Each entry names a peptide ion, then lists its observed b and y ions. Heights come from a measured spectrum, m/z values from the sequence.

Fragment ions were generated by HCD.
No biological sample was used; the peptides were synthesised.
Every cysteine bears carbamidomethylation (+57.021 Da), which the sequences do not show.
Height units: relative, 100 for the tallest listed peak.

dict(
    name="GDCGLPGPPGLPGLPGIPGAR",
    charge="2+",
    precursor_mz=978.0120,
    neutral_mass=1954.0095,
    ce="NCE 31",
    x=[934.547,649.883,726.920,400.230,667.389,1452.832,503.192,1201.705,390.108,1298.758,1021.477,1355.779,678.393,1104.652,333.086,657.266,175.119,1047.631,600.245,601.356,783.462,837.494,1288.635,513.314,570.336,754.319,780.473,908.393],
    height=[100.00,95.02,89.01,54.00,49.00,46.00,21.00,18.01,12.00,12.00,9.00,8.00,6.00,6.00,5.00,5.00,4.00,4.00,3.00,3.00,3.00,3.00,3.00,2.00,2.00,2.00,2.00,1.00],
    assignment=["y10+","y14++","y16++","y4+","y7+","y16+","b5+","y13+","b4+","y14+","b11+","y15+","y15++","y12+","b3+","b7+","y1+","y11+","b6+","y13++","y17++","y9+","b14+","y5+","y6+","b8+","y8+","b10+"]
)

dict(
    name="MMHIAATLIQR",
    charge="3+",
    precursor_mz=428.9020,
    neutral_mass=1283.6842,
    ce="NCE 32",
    x=[416.262,303.178,400.147,529.346,175.119,513.231,584.268,655.305,630.393,756.353,701.430,772.468,208.634,885.552,265.176],
    height=[100.00,50.98,42.99,37.99,26.00,16.00,16.00,15.00,12.00,10.00,6.00,6.00,5.00,4.00,2.00],
    assignment=["y3+","y2+","b3+","y4+","y1+","b4+","b5+","b6+","y5+","b7+","y6+","y7+","y3++","y8+","y4++"]
)

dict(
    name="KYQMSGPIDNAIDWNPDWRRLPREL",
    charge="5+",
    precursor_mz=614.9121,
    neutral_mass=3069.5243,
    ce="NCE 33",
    x=[695.318,546.627,722.699,622.664,563.336,584.969,684.357,646.343,876.950,819.437,132.102,420.224,669.375,760.394,726.397,292.166,933.492,1020.482,551.265,638.297,396.689,446.586,792.745,514.298,905.455,627.382],
    height=[100.00,77.11,61.44,56.26,55.19,54.17,45.83,41.66,29.17,28.13,22.91,21.87,21.87,20.83,16.67,14.59,13.54,11.46,10.41,10.41,7.29,7.29,7.29,6.25,6.25,5.21],
    assignment=["b6+","y12+++","y17+++","y14+++","y8++","y13+++","y16+++","y15+++","y13++","y12++","y1+","b3+","y10++","y18+++","y11++","b2+","y14++","b9+","b4+","b5+","b7++","y10+++","y19+++","y4+","b8+","y5+"]
)

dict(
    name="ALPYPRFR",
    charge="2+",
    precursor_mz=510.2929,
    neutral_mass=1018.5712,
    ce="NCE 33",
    x=[418.232,835.457,175.119,575.341,474.774,185.128,738.405,288.174,282.181,322.187,369.706,698.398],
    height=[100.00,32.01,14.00,14.00,11.00,7.00,6.00,5.00,3.00,2.00,1.00,1.00],
    assignment=["y6++","y6+","y1+","y4+","y7++","b2+","y5+","y4++","b3+","y2+","y5++","b6+"]
)

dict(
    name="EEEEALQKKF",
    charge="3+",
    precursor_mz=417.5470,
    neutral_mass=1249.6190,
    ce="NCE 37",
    x=[294.181,166.086,422.276,259.092,550.335,332.213,367.732,663.419,734.456,432.253,561.295,388.135,543.277,275.671,863.499],
    height=[100.00,76.66,71.68,51.66,45.00,31.67,26.66,26.66,16.66,11.66,8.33,5.00,5.00,3.33,3.33],
    assignment=["y2+","y1+","y3+","b2+","y4+","y5++","y6++","y5+","y6+","y7++","y9++","b3+","b9++","y4++","y7+"]
)

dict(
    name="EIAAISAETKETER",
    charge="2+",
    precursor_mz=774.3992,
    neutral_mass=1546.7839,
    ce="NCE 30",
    x=[1050.506,385.208,653.336,1163.590,963.474,314.171,1305.664,243.134,617.817,1234.627,892.437,763.394,525.757,582.299,175.119,662.347,405.209,498.292,534.252,709.878,482.241,585.324,1143.589],
    height=[100.00,37.01,36.01,36.01,28.00,27.00,21.00,18.01,18.01,18.01,17.00,14.00,13.00,10.00,9.00,7.00,6.00,5.00,5.00,3.00,2.00,2.00,1.00],
    assignment=["y9+","b4+","y12++","y10+","y8+","b3+","y12+","b2+","y11++","y11+","y7+","y6+","y9++","y10++","y1+","y5+","y3+","b5+","y4+","y13++","y8++","b6+","b11+"]
)

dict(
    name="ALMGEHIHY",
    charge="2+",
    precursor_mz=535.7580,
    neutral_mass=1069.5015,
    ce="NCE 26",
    x=[443.697,886.388,185.128,755.347,500.239,445.221,319.140,182.081,569.283,378.177,432.224,889.435,316.169,698.326,752.376,639.292,373.190,502.233,999.472],
    height=[100.00,60.99,54.00,43.99,28.00,20.00,15.00,14.00,11.00,7.00,7.00,5.00,4.00,4.00,4.00,3.00,2.00,1.00,1.00],
    assignment=["y7++","y7+","b2+","y6+","y8++","b8++","y2+","y1+","y4+","y6++","y3+","b8+","b3+","y5+","b7+","b6+","b4+","b5+","y8+"]
)

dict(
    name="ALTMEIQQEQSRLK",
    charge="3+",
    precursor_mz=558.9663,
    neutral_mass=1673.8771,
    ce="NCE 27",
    x=[745.885,695.361,629.841,185.128,565.320,286.176,508.778,631.389,760.431,802.427,888.490,1016.548,147.113,503.330],
    height=[100.00,26.00,22.00,12.00,7.00,3.00,3.00,3.00,3.00,3.00,3.00,3.00,1.00,1.00],
    assignment=["y12++","y11++","y10++","b2+","y9++","b3+","y8++","y5+","y6+","y13++","y7+","y8+","y1+","y4+"]
)

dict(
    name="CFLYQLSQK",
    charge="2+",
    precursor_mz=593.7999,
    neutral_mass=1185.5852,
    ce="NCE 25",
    x=[879.493,766.409,308.106,421.190,603.346,362.203,475.287,147.113,1026.562,584.254,275.171,712.312,825.396,440.250,513.785,912.428,383.708,1040.487],
    height=[100.00,85.99,73.00,46.00,28.00,23.00,17.00,9.00,9.00,6.00,5.00,5.00,5.00,3.00,2.00,2.00,1.00,1.00],
    assignment=["y7+","y6+","b2+","b3+","y5+","y3+","y4+","y1+","y8+","b4+","y2+","b5+","b6+","y7++","y8++","b7+","y6++","b8+"]
)

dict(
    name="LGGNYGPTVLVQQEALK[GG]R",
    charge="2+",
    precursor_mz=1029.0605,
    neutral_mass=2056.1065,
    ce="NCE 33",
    x=[1198.690,1085.606,986.538,1552.881,1495.859,858.479,1297.759,601.378,730.421,175.119,342.177,417.257,505.241,1398.806,530.341,859.431,171.113,562.262,1715.944,748.433,228.134,972.515,776.944],
    height=[100.00,62.99,62.01,54.00,52.98,29.00,21.00,18.01,17.00,14.00,11.00,9.00,9.00,9.00,7.00,7.00,6.00,6.00,6.00,5.00,4.00,4.00,3.00],
    assignment=["y9+","y8+","y7+","y13+","y12+","y6+","y10+","y4+","y5+","y1+","b4+","y2+","b5+","y11+","y3+","b9+","b2+","b6+","y14+","y12++","b3+","b10+","y13++"]
)

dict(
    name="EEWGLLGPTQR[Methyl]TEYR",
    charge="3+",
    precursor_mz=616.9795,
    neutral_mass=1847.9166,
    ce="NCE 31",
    x=[617.831,702.883,561.289,795.923,674.373,338.182,532.778,259.092,175.119,502.193,615.277,860.444,568.273,785.383],
    height=[100.00,100.00,98.00,62.99,28.00,18.01,14.00,10.00,4.00,4.00,2.00,2.00,1.00,1.00],
    assignment=["y10++","y12++","y9++","y13++","y11++","y2+","y8++","b2+","y1+","b4+","b5+","y14++","y4+","b7+"]
)

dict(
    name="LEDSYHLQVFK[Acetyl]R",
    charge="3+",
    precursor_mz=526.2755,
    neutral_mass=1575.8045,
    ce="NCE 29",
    x=[667.846,732.367,485.285,719.420,832.504,243.134,610.333,492.293,591.361,566.817,969.563,175.119,345.224,745.315,358.161,373.161],
    height=[100.00,68.02,18.99,18.99,16.00,14.00,14.00,9.00,9.00,6.00,5.00,3.00,3.00,3.00,1.00,1.00],
    assignment=["y10++","y11++","y7++","y5+","y6+","b2+","y9++","y3+","y4+","y8++","y7+","y1+","y2+","b6+","b3+","b6++"]
)

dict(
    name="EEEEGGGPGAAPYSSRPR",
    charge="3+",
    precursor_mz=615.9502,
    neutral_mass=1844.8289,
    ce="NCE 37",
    x=[665.337,579.804,729.858,431.730,636.826,862.453,608.315,259.092,794.379,467.249,531.278,272.172,502.767,933.490,175.119,602.337,383.204,388.135,765.400,1004.527,1061.549,515.305,428.273,858.900],
    height=[100.00,52.98,38.99,34.01,34.01,30.00,28.00,26.00,26.00,23.00,23.00,14.00,11.00,10.00,5.00,4.00,3.00,3.00,3.00,3.00,3.00,2.00,1.00,1.00],
    assignment=["y14++","y11++","y15++","y7++","y13++","y7+","y12++","b2+","y16++","y8++","y10++","y2+","y9++","y8+","y1+","y5+","y6++","b3+","y6+","y9+","y10+","y4+","y3+","y17++"]
)

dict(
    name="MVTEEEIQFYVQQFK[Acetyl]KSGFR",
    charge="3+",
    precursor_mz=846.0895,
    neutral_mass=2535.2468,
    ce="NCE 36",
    x=[1167.627,1429.759,1039.568,1266.695,1576.827,466.241,911.510,764.441,231.116,594.336,175.119,633.851,1704.886,788.917,332.164,715.383],
    height=[100.00,70.02,66.02,66.02,48.00,46.00,46.00,45.00,41.99,32.01,27.00,13.00,13.00,12.00,9.00,9.00],
    assignment=["y9+","y11+","y8+","y10+","y12+","y4+","y7+","y6+","b2+","y5+","y1+","y10++","y13+","y12++","b3+","y11++"]
)